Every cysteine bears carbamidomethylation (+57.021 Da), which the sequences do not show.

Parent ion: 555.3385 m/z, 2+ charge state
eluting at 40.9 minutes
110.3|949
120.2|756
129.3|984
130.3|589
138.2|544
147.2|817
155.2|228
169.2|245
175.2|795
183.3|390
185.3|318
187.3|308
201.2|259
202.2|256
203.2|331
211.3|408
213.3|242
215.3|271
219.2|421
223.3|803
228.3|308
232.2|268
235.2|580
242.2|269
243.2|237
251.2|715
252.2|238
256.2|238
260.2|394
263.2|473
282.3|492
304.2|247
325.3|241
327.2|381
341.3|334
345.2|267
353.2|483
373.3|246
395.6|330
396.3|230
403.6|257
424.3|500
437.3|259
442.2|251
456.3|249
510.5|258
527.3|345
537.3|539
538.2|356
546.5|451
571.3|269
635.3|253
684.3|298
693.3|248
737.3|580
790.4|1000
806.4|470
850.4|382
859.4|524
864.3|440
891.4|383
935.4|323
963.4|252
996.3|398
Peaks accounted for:
147.2	y1
260.2	y2
373.3	y3
859.4	y8
251.2	b2
737.3	b7
850.4	b8
963.4	b9
242.2	y2-18
304.2	b3-18
223.3	a2
546.5	p-18(2+)
Putative peptide: HLANSTLLIK
Probability: 90%
Runners-up: nothing close
Molecular formula: C50H88N14O14
Monoisotopic mass: 1108.6604 Da
Precursor mass error: +1.8 ppm
Observed mass: 1108.662 Da

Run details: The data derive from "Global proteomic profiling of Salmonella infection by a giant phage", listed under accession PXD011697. This sample is of Salmonella phage SPN3US origin. The proteins underwent trypsin digestion. The mass spectrometer was Orbitrap Fusion Lumos. MS2 resolution: low (0.5 m/z tolerance).